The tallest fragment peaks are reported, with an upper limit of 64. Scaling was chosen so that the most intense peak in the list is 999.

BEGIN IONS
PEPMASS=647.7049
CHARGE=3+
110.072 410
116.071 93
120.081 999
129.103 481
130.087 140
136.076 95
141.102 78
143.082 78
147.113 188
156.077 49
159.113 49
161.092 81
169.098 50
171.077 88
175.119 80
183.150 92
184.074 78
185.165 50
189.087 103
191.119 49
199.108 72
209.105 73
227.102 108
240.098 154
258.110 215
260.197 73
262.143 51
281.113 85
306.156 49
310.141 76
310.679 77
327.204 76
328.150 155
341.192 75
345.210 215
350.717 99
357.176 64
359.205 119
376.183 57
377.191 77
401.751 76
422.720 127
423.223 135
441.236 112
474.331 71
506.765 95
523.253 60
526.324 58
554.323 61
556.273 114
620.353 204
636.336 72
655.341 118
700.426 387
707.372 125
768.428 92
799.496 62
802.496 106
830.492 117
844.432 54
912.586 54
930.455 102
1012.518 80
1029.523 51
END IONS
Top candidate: STSVPTKNDVLVPETLLK (highly likely)
Modifications: none
Calculated monoisotopic mass: 1940.0830 Da
Precursor mass error: +5.1 ppm
Intensity explained: 38%
Backbone bonds with an ion: 8 of 17
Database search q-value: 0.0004
Protein's organism: Neurospora crassa
Measured neutral mass: 1940.093 Da
Order taken from the database: S1-T2, S3-D9, P13-E14, T15-L16
Annotation: 129.103: y1-H2O+, 700.426: y6+, 258.110: b3-H2O+, 147.113: y1+, 328.150: internal PET, 130.087: y1-NH3+, 655.341: internal PTKNDV, 556.273: internal PTKND, 441.236: internal PETL, 189.087: b2+, 930.455: b9+, 350.717: y6++, 171.077: b2-H2O+, 161.092: a2+, 310.141: internal PET-H2O, 327.204: internal PTK, 260.197: y2+, 474.331: y4+, 357.176: b4-H2O+, 799.496: y7+, 554.323: internal PETLL, 912.586: y8+, 1029.523: b10+

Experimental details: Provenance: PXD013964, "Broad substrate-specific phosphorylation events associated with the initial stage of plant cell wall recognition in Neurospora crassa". The biological source of the sample is Neurospora crassa. The protease used was trypsin. Mass spectrometer used: Q Exactive.